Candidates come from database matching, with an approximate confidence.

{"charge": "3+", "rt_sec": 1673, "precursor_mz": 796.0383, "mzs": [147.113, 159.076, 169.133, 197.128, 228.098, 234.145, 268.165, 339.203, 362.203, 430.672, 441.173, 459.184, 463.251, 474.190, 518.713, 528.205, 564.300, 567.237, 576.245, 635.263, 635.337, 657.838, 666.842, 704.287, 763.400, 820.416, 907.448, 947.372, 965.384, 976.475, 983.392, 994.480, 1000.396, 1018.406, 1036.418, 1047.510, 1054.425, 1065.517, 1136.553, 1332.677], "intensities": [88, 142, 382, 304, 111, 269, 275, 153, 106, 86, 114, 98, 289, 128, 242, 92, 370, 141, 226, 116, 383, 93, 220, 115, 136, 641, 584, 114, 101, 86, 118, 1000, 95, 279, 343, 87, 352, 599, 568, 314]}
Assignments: y_1 147.113, y_2 234.145, y_3 362.203, y_4 463.251, y_5 564.300, y_6 635.337, y_7 763.400, y_8 820.416, y_9 907.448, y_10 994.480, y_11 1065.517, y_12 1136.553, y_14 1332.677, y_14++ 666.842, b_2 159.076, b_8 635.263, b_12 983.392, b_13 1054.425, y_10-H2O 976.475, y_11-H2O 1047.510, y_14-H2O++ 657.838, b_3-H2O 228.098, b_6-H2O 459.184, b_9-H2O 704.287, b_12-H2O 965.384, b_13-H2O 1036.418, internal PV-CO 169.133, internal PV 197.128, internal APV 268.165, internal APVA 339.203
Call: ASSGSSSASSSSAPVAASSGQATTQSK, very high, 99%
Molecular formula: C92H156N30O44
Mass error: +1.6 ppm
Backbone bonds with an ion: 16 of 26
Neutral mass: 2385.093 Da
Cleavage: one end was not made by the enzyme

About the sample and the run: Proteolysis was carried out with trypsin. Fragmentation by HCD; spectra measured on Orbitrap Exploris 480.